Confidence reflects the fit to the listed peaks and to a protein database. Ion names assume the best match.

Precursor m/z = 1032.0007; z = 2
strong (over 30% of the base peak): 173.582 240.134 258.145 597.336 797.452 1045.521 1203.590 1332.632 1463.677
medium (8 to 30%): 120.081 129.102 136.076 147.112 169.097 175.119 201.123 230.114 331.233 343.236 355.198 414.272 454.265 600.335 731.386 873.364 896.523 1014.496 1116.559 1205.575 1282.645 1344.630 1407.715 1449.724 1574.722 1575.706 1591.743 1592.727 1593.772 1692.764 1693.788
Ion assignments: y(1) +K (147.112); y(3) +AL (331.233); y(5) +HE (597.336); y(7) +SI (797.452); y(8) +V (896.523); y(9) +C(mmts) (1045.521); y(10) +A (1116.559); y(11) +S (1203.590); y(12) +E (1332.632); y(13) +M (1463.677); y(14) +Q (1591.743); y(15) +T (1692.764); b(3) +VSA (258.145); b(6) +LTQ (600.335); b(7) +M (731.386); y(1)-H2O (129.102); y(14)-NH3 (1574.722); b(2)-H2O (169.097); b(3)-H2O (240.134); b(5)-H2O (454.265); int(SI) (201.123); int(TQ) (230.114)
Top candidate: VSALTQMESAC(mmts)VSIHEALK (very high, 99%)
Theoretical neutral mass: 2061.9897 Da
Precursor mass error: -1.4 ppm
Intensity explained: 60%
Cleavages seen: 13 of 18
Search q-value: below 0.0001
Taxon: Mus musculus
Precursor neutral mass: 2061.987 Da
Residues whose order the peaks leave open: V1-A3, S13-I14, H15-E16, A17-L18

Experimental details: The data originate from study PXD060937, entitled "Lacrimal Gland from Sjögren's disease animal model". Organism(s): Mus musculus. The sample: material: lacrimal gland; strain: BALB/c; health: healthy control; time: 38 weeks of age; extract: urea lysate, S-Trap tryptic digest. The peptides come from proteins digested with trypsin. MS/MS on Orbitrap Fusion ETD, fragmentation by HCD.